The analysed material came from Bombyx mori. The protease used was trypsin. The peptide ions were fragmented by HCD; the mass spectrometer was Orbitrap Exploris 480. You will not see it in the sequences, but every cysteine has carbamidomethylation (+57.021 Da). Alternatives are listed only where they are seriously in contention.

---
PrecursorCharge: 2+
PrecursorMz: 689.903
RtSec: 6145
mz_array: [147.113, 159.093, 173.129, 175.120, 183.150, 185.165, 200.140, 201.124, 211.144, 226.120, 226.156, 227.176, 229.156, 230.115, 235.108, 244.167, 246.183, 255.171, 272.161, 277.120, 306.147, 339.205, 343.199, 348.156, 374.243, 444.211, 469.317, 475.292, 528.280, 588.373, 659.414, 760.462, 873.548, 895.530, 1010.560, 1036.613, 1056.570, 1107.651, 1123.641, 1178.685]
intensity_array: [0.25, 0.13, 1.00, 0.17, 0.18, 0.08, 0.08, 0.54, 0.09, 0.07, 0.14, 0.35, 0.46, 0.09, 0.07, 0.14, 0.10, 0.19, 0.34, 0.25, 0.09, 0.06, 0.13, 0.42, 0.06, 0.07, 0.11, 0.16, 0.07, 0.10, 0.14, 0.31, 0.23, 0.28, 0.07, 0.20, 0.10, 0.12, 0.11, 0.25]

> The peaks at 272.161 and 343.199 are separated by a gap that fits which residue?
A difference of 71.038 is observed; it matches alanine (A), residue mass 71.037.

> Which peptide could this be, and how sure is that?
TVAAYLTALTQVK
Match confidence: confident

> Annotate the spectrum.
y1 (147.11) | y2 (246.18) | y3 (374.24) | y4 (475.29) | y5 (588.37) | y6 (659.41) | y7 (760.46) | y8 (873.55) | y9 (1036.61) | y10 (1107.65) | y11 (1178.69) | b2 (201.12) | b3 (272.16) | b4 (343.20) | y2-NH3 (229.16) | a2 (173.13) | a3 (244.17) | internal-TQ (230.12) | internal-AY (235.11) | internal-AAY (306.15)

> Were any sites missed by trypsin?
The peptide contains none.

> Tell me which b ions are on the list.
b2, b3 and b4.

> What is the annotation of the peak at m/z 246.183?
The ion y2 gives the peak at m/z 246.183; it corresponds to the last 2 residues (VK), charge 1+.